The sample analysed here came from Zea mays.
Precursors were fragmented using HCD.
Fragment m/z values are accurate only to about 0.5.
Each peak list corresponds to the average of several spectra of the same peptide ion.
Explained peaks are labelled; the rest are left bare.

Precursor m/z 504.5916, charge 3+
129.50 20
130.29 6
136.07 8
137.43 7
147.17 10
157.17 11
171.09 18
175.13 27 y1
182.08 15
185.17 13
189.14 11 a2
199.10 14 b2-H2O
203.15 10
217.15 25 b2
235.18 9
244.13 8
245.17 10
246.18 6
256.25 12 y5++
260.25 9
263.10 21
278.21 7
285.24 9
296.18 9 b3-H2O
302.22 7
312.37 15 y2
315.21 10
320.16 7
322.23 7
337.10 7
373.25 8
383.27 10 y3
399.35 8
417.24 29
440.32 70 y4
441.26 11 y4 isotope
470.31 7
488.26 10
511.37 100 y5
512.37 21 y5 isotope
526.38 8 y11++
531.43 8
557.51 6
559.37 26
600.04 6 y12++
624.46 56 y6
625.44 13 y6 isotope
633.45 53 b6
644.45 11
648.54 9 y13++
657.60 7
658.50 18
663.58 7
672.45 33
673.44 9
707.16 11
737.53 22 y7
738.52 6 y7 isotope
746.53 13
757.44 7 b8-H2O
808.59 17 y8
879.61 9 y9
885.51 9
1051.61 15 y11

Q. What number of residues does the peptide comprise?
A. Its length is 15 residues.

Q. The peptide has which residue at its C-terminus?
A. R (arginine).

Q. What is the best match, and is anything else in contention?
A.
#1 ESPFGDAALLAGAHR | 0.99

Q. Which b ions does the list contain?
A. b2 and b6.

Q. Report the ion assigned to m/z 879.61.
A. Ion: y9. m/z: 879.61. Corresponds to the last 9 residues (AALLAGAHR), charge 1+.

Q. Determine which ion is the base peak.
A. It is y5 at m/z 511.37: the last 5 residues (AGAHR), charge 1+.